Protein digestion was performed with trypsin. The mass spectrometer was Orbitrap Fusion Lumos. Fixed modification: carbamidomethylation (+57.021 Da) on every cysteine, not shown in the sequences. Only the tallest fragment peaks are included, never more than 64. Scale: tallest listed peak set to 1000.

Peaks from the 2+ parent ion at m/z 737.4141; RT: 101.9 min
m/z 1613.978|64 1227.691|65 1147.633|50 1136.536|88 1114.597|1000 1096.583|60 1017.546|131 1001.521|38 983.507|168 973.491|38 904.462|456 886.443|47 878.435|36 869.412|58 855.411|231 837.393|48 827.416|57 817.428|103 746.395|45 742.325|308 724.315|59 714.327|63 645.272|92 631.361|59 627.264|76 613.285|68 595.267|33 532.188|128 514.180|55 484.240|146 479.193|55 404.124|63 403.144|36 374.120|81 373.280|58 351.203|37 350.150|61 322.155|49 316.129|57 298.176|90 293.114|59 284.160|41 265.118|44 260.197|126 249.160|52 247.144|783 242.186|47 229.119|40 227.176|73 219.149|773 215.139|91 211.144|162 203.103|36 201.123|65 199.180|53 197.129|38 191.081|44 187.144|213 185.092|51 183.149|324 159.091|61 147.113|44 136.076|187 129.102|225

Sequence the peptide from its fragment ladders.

The precursor's neutral mass is 1472.814 Da, given m/z 737.4141 and charge 2+.

In the y series, reading runs from the C-terminus and begins at water plus a proton (19.018):
y2 260.197: +241.179 = maybe K + L/I; order not shown
y3 373.280: +113.083 = L/I
y5 631.361: +258.081 = perhaps E + E
y6 746.395: +115.034 = D
y7 817.428: +71.033 = A
y8 904.462: +87.034 = S
y9 1017.546: +113.084 = L/I
y10 1114.597: +97.051 = P
y11 1227.691: +113.094 = L/I
Last y ion to MH+: 246.13 = maybe F + V; order not shown

Partial sequence: (246.13 Da)LPLSAD(258.081 Da)L(241.179 Da). L = Leu or Ile.

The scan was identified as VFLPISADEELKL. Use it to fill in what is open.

The gap of 246.13 is VF, calculated 246.137.
The gap of 258.081 is EE, calculated 258.085.
The gap of 241.179 is KL, calculated 241.179.
Whole peptide: calculated 1472.813 Da, measured 1472.814.

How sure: firm, 99%
Peaks accounted for: 183.149 LP-28 internal, 201.123 IS internal, 211.144 LP internal, 219.149 a2, 242.186 y2-18, 247.144 b2, 260.197 y2, 298.176 PIS internal, 373.280 y3, 374.120 DEE internal, 403.144 SADE internal, 484.240 PISAD internal, 613.285 PISADE internal, 631.361 y5, 746.395 y6, 817.428 y7, 886.443 y8-18, 904.462 y8, 1017.546 y9, 1096.583 y10-18, 1114.597 y10, 1227.691 y11